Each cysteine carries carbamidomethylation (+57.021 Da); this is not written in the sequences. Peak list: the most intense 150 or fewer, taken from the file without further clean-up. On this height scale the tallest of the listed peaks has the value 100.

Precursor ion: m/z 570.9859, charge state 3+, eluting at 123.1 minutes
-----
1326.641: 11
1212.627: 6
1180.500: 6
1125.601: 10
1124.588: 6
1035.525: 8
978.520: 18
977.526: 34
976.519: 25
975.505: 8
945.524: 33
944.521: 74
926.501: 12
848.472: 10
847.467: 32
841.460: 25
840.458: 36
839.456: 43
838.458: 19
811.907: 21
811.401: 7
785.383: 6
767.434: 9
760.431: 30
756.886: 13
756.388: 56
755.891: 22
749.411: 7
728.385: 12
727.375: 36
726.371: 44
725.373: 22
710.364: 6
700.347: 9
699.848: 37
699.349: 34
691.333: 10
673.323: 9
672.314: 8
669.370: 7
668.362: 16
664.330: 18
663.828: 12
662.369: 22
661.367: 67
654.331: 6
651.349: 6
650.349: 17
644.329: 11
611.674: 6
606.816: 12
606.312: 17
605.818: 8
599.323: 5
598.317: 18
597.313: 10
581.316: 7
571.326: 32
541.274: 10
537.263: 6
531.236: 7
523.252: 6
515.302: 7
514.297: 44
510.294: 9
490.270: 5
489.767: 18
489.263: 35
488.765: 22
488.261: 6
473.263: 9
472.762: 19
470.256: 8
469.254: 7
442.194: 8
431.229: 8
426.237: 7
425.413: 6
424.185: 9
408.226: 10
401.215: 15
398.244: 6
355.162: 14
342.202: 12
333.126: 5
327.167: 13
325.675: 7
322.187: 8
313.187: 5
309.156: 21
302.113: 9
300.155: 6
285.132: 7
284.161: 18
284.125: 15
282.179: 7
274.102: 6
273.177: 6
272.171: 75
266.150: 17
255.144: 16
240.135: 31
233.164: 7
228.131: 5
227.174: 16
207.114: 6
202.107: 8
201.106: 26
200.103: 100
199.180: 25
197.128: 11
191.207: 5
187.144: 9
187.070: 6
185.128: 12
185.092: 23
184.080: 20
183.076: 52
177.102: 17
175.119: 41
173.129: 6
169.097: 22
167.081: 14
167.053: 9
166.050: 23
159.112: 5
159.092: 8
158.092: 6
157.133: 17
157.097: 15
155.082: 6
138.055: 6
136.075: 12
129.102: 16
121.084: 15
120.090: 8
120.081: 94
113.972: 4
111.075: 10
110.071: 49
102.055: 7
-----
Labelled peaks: 175.119 (y1 +R); 272.171 (y2 +P); 401.215 (y3 +E); 514.297 (y4 +I); 661.367 (y5 +F); 760.431 (y6 +V); 847.467 (y7 +S); 944.521 (y8 +P); 472.762 (y8++); 227.174 (b2 +IL); 342.202 (b3 +D); 510.294 (b5 +PA); 668.362 (b7 +AS); 767.434 (b8 +V); 158.092 (y1-NH3); 255.144 (y2-NH3); 926.501 (y8-H2O); 650.349 (b7-H2O); 749.411 (b8-H2O); 199.180 (a2); 240.135 (int PAA); 266.150 (int SVP-H2O); 284.125 (int DPA); 284.161 (int SVP); 327.167 (int PAAS); 355.162 (int DPAA); 426.237 (int PAASV); 431.229 (int PSVF); 102.055 (Imm-E); 120.081 (Imm-F); 121.084 (Imm-F isotope); 273.177 (y2 isotope); 473.263 (y8++ isotope); 515.302 (y4 isotope); 651.349 (b7-H2O isotope); 662.369 (y5 isotope); 669.370 (b7 isotope); 848.472 (y7 isotope); 945.524 (y8 isotope)
Best candidate: ILDPAASVPSVFIEPR
Est. probability: 99%
Elemental formula: C79H127N19O23; Mass error: +0.4 ppm; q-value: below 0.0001
Likely interfering peptide: AQLADSFHLQQFFR/3 at m/z 569.96, with 200.103 (b2); 313.187 (b3); 322.187 (y2); 469.254 (y3); 597.313 (y4); 725.373 (y5); 838.458 (y6)

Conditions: The biological source of the sample is Mus musculus. Experimental condition: genotype: wild type; material: forebrain; extract: integral membrane fraction (carbonate-extracted); time: adult. Peptides were generated by digestion with trypsin.